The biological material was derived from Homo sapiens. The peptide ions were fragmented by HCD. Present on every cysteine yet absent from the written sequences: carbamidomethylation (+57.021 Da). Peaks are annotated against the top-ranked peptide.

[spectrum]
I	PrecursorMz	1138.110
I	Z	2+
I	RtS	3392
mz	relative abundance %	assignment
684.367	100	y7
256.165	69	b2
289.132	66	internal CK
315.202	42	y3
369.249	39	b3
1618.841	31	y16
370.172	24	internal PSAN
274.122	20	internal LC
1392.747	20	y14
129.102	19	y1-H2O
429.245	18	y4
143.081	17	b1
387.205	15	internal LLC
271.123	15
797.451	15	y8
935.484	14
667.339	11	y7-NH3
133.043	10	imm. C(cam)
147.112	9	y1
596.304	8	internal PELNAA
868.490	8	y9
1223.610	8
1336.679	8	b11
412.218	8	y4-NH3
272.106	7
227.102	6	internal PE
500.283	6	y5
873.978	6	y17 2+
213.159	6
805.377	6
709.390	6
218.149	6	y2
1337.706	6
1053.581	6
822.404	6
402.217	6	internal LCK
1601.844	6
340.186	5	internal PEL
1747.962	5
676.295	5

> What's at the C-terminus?
K, lysine.

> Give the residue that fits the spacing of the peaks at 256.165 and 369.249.
Here the gap is 113.084, a match for leucine or isoleucine (L/I) with its residue mass of 113.084.

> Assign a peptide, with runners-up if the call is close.
[Carbamyl]-VLLCKPEPELNAAIPSANPAK - 99%

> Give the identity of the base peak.
mz=684.367; ion=y7; description=the last 7 residues (PSANPAK), charge 1+

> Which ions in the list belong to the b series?
b1, b2, b3 and b11.

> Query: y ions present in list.
y1, y2, y3, y4, y5, y7, y8, y9, y14, y16 and y17.

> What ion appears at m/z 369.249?
For m/z 369.249, the assignment is b3: the first 3 residues (VLL), charge 1+.